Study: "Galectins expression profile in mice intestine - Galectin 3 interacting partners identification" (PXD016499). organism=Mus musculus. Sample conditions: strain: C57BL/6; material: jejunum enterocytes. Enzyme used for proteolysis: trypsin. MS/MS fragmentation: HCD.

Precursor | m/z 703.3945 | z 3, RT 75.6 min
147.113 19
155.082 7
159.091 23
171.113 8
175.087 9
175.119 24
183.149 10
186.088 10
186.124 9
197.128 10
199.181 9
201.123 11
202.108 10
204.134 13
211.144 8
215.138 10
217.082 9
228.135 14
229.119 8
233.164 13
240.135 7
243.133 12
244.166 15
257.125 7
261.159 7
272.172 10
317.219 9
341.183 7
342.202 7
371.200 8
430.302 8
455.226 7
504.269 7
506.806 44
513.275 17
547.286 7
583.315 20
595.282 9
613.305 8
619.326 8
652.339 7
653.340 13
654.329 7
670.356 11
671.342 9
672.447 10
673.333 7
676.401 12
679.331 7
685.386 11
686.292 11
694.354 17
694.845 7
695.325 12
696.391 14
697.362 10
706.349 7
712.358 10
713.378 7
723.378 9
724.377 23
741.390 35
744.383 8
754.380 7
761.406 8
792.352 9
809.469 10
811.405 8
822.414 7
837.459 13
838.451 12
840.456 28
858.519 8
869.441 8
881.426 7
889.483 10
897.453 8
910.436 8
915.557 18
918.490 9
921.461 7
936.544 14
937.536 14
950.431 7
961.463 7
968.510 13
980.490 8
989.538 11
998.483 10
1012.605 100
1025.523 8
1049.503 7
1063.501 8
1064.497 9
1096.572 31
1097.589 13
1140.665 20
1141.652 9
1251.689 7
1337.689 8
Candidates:
1. KPAASQSAVQGAPGSVLEILGK 99%
Modified residues: none; Molecular formula: C92H158N26O30; Calculated monoisotopic mass: 2107.1637 Da; Precursor mass error: -1.0 ppm; Explained intensity: 42%; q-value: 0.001; Protein match: Phenylalanine--tRNA ligase, mitochondrial (Fars2, Q99M01); Organism: Mus musculus; Neutral mass: 2107.162 Da; Termini: one end was not made by the enzyme; Residues the ladder does not order: K1-S5, V16-E18
Peak assignments:
- y10, 1012.605
- y10(2+), 506.806
- b8, 741.390
- b12, 1096.572
- b9, 840.456
- b6, 583.315
- y12, 1140.665
- y1, 147.113
- y9, 915.557
- b11(2+), 513.275
- b5(2+), 228.135
- b10, 968.510
- y2, 204.134
- b7, 670.356
- y3, 317.219
- y2-H2O, 186.124
- b8-H2O, 723.378
- b15, 1337.689
- y8, 858.519
- b8(2+), 371.200
- b11, 1025.523
- y4, 430.302
- int(PGSV), 341.183
- int(PAASQ), 455.226
- int(QGA), 257.125
- b11-H2O(2+), 504.269
- y13-NH3, 1251.689
- int(PAA), 240.135
- b7-H2O, 652.339
- int(VLE), 342.202